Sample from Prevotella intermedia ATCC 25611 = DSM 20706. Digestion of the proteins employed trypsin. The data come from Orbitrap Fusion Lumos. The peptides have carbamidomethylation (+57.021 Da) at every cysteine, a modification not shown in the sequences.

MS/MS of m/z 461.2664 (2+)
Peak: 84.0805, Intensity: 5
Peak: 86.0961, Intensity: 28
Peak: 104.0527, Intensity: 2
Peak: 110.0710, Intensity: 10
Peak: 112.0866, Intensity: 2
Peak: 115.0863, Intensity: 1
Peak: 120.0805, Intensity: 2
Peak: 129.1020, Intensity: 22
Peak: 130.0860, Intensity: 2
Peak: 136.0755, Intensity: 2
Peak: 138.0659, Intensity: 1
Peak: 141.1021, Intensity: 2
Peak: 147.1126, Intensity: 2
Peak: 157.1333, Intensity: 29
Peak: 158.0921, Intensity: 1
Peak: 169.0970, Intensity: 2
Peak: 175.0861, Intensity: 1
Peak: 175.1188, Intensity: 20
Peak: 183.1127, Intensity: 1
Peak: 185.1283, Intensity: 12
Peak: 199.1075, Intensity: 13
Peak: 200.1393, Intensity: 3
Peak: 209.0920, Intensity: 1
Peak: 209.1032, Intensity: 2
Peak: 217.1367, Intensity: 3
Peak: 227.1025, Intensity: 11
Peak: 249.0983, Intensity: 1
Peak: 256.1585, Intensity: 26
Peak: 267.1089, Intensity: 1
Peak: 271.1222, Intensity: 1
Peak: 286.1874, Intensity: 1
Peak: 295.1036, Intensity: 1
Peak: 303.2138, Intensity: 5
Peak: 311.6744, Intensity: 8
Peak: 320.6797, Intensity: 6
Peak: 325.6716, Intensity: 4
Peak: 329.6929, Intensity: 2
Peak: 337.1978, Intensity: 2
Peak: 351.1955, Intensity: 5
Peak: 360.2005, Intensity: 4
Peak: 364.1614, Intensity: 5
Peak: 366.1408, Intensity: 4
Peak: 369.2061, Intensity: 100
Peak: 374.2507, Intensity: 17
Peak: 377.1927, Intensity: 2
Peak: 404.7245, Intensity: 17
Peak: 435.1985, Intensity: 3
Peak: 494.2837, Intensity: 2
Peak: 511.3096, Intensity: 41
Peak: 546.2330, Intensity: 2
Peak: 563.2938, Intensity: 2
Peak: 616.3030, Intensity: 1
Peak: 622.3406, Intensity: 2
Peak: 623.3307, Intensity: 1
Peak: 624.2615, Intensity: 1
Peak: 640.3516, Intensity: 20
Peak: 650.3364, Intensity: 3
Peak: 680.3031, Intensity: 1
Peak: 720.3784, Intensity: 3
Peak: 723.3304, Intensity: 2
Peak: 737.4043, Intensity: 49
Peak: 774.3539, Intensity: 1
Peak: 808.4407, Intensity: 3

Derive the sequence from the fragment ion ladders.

The precursor at m/z 461.2664 with charge 2+ has a neutral mass of 920.518 Da.

For the y series, read from the C-terminus and start from water plus a proton (19.018):
y1 175.1188: +156.1010 = R
y2 303.2138: +128.0950 = K
y3 374.2507: +71.0369 = A
y4 511.3096: +137.0589 = H
y5 640.3516: +129.0420 = E
y6 737.4043: +97.0527 = P
y7 808.4407: +71.0364 = A
Subtract the last y ion from the whole peptide (MH+): 113.08 = L/I

The matched sequence, LAPEHAKR, has a theoretical mass of 920.519 Da. These steps cannot tell L from I.

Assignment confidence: very high, 99%
Fragment annotation:
175.1188  y1
303.2138  y2
374.2507  y3
511.3096  y4
256.1585  y4²⁺
640.3516  y5
320.6797  y5²⁺
737.4043  y6
369.2061  y6²⁺
808.4407  y7
404.7245  y7²⁺
185.1283  b2
158.0921  y1-NH3
286.1874  y2-NH3
494.2837  y4-NH3
622.3406  y5-H2O
623.3307  y5-NH3
311.6744  y5-H2O²⁺
720.3784  y6-NH3
360.2005  y6-H2O²⁺
157.1333  a2
141.1021  int AP-CO
169.0970  int AP
199.1075  int PE-CO
200.1393  int AK
209.0920  int PE-H2O
209.1032  int HA
227.1025  int PE
249.0983  int EH-H2O
267.1089  int EH
337.1978  int HAK
364.1614  int PEH
435.1985  int APEH
563.2938  int PEHAK
84.0805  immonium K-NH3
86.0961  immonium L/I
110.0710  immonium H
112.0866  immonium R-NH3